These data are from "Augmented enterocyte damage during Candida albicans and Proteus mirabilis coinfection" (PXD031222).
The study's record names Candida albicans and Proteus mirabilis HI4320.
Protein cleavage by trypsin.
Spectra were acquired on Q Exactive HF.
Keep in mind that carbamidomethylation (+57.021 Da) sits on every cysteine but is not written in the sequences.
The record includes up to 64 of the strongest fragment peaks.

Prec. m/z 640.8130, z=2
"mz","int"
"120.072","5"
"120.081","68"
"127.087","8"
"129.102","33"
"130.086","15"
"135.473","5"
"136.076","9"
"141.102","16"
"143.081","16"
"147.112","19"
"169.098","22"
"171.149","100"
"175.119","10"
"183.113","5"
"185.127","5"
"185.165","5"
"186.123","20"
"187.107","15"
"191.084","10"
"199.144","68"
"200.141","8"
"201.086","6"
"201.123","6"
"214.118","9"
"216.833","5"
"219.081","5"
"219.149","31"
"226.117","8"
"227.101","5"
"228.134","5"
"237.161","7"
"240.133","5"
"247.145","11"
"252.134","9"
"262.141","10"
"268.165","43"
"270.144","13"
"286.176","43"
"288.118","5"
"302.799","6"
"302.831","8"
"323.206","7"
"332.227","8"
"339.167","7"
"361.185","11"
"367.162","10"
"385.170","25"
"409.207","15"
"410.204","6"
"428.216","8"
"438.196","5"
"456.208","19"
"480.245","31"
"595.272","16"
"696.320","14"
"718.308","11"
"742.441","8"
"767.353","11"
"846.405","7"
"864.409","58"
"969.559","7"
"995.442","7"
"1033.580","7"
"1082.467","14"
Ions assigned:
147.112	y1 +K
262.141	y2 +D
409.207	y3 +F
480.245	y4 +A
595.272	y5 +D
696.320	y6 +T
767.353	y7 +A
864.409	y8 +P
995.442	y9 +M
1082.467	y10 +S
199.144	b2 +VV
286.176	b3 +S
129.102	y1-H2O
130.086	y1-NH3
846.405	y8-H2O
268.165	b3-H2O
171.149	a2
141.102	int. PA-CO
169.098	int. PA
187.107	int. VS
191.084	int. SM-CO
219.081	int. SM
252.134	int. PAT-H2O
270.144	int. PAT
288.118	int. ATD
385.170	int. PATD
456.208	int. PATDA
120.081	imm F
Interpretation: VVSMPATDAFDK
P(correct): 99%
Modifications: none; Precursor error: -0.3 ppm; Share of listed intensity explained: 70%; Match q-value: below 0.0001; Protein match: Transketolase (tktA, B4EUH6); Measured neutral mass: 1279.611 Da